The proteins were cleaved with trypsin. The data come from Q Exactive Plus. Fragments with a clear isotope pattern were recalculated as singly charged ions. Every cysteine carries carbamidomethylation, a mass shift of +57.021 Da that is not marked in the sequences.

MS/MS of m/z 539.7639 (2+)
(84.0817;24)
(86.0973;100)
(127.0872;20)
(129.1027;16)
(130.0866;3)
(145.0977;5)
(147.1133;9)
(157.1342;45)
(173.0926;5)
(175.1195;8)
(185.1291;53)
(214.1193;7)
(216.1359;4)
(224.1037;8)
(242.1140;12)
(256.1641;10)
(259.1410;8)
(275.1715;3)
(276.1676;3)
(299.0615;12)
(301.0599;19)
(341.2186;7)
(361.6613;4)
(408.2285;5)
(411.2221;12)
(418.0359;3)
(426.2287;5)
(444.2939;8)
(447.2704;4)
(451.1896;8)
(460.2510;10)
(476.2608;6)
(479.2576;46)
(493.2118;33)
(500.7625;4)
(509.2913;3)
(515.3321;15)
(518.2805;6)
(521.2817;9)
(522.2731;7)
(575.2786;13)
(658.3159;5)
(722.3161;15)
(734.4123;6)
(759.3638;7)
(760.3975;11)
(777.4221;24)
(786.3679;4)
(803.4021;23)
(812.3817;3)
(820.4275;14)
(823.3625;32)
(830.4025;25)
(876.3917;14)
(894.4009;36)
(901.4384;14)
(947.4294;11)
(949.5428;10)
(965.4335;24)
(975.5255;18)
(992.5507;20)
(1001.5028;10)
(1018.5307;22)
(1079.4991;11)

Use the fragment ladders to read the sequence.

The precursor at m/z 539.7639 with charge 2+ has a neutral mass of 1077.513 Da.

The y ions, taken from the C-terminus, build up from water plus a proton (19.018):
y1 147.1133: +128.0955 = K
y2 275.1715: +128.0582 = Q
y4 460.2510: +185.0795 = perhaps A + N, or G + Q (order unknown)
y5 575.2786: +115.0276 = D
y6 722.3161: +147.0375 = M(+15.99)
y7 823.3625: +101.0464 = T
y8 894.4009: +71.0384 = A
y9 965.4335: +71.0326 = A
Between the last y ion and the whole peptide (MH+): 113.09 = L/I

The b series is read from the N-terminus and starts from a proton (1.007):
b2 185.1291: +184.1218 = perhaps A + L/I (order unknown)
b3 256.1641: +71.0350 = A

Combined: LAATM(ox)D<185.0795>QK. These steps give only the mass of each gap. Read L as L or I.

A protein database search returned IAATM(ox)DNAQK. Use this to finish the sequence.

- NA: calculated 185.080, observed 185.0795
Peptide mass: 1077.512 Da (calculated).

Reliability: firm, 99%
Fragment matches:
84.0817 Imm-K-NH3
86.0973 Imm-L/I
129.1027 y1-H2O
130.0866 y1-NH3
145.0977 internal AT-CO
147.1133 y1
157.1342 a2
173.0926 internal AT
185.1291 b2
256.1641 b3
275.1715 y2
361.6613 y6^2
460.2510 y4
575.2786 y5
658.3159 y6-CH4SO
722.3161 y6
759.3638 y7-CH4SO
823.3625 y7
830.4025 y8-CH4SO
876.3917 y8-H2O
894.4009 y8
901.4384 y9-CH4SO
947.4294 y9-H2O
965.4335 y9